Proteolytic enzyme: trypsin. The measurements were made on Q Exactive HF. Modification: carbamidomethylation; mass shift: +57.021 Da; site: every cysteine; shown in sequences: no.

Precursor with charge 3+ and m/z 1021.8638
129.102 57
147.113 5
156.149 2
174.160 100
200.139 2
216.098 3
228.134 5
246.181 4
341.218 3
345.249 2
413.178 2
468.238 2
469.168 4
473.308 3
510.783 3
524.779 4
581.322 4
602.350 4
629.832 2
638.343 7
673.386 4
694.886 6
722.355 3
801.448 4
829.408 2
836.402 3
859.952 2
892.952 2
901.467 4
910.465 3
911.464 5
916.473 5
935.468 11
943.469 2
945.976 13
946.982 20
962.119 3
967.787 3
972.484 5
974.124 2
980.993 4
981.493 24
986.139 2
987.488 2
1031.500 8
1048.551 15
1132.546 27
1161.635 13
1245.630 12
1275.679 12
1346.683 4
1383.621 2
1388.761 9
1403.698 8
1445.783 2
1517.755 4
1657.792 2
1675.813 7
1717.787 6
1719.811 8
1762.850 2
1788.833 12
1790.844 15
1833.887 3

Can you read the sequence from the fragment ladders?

A precursor at m/z 1021.8638 with charge 3+ means a neutral mass of 3062.570 Da.

The y-ion series, read from the C-terminus, with a start of 19.018 (water plus a proton):
y1 147.113: +128.095 = K
y2 246.181: +99.068 = V
y3 345.249: +99.068 = V
y4 473.308: +128.059 = Q
y5 602.350: +129.042 = E
y6 673.386: +71.036 = A
y7 801.448: +128.062 = Q
y8 916.473: +115.025 = D
y9 1031.500: +115.027 = D
y10 1132.546: +101.046 = T
y11 1245.630: +113.084 = L/I
y12 1346.683: +101.053 = T
y13 1403.698: +57.015 = G
y14 1517.755: +114.057 = N
y16 1675.813: +158.058 = a gap consistent with A + S, or G + T
From: last y ion; to: whole peptide (MH+); difference: 1387.76 = a gap, left open

From a start of one proton (1.007), the b ions read from the N-terminal end:
b2 216.098: +215.091 = a gap consistent with N + T, or Q + S
b(n) 722.355: +506.257 = a gap, left open
b(n) 836.402: +114.047 = N
b(n) 935.468: +99.066 = V
b(n) 1048.551: +113.083 = L/I
b(n) 1161.635: +113.084 = L/I
b(n) 1275.679: +114.044 = N
b(n) 1388.761: +113.082 = L/I
b(n) 1445.783: +57.022 = G

Between the cleavages of b 1445.783 and y 1517.755, by the precursor mass: 101.05 = T

Reading, N- to C-terminus: (215.091 Da)(506.257 Da)NVLLNLGTNGTLTDDQAEQVVK (unresolved stretches are given as masses). L stands for leucine or isoleucine, which have the same mass.

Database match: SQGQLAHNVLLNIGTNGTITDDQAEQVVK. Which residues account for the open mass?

215.091 = SQ (calculated 215.091)
506.257 = GQLAH (calculated 506.260)
Whole peptide: calculated 3062.563 Da, measured 3062.570.

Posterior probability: 0.99
Fragment ions: 129.10 is y1-H2O, 147.11 is y1, 216.10 is b2, 246.18 is y2, 341.22 is int(LLN), 345.25 is y3, 468.24 is b9²⁺, 473.31 is y4, 524.78 is b10²⁺, 581.32 is b11²⁺, 602.35 is y5, 629.83 is b12-NH3²⁺, 638.34 is b12²⁺, 673.39 is y6, 694.89 is b13²⁺, 722.36 is b7, 801.45 is y7, 829.41 is y16-H2O²⁺, 836.40 is b8, 901.47 is b18-NH3²⁺, 916.47 is y8, 935.47 is b9, 1031.50 is y9, 1048.55 is b10, 1132.55 is y10, 1161.64 is b11, 1245.63 is y11, 1275.68 is b12, 1346.68 is y12, 1388.76 is b13, 1403.70 is y13, 1445.78 is b14, 1517.76 is y14, 1657.79 is y16-H2O, 1675.81 is y16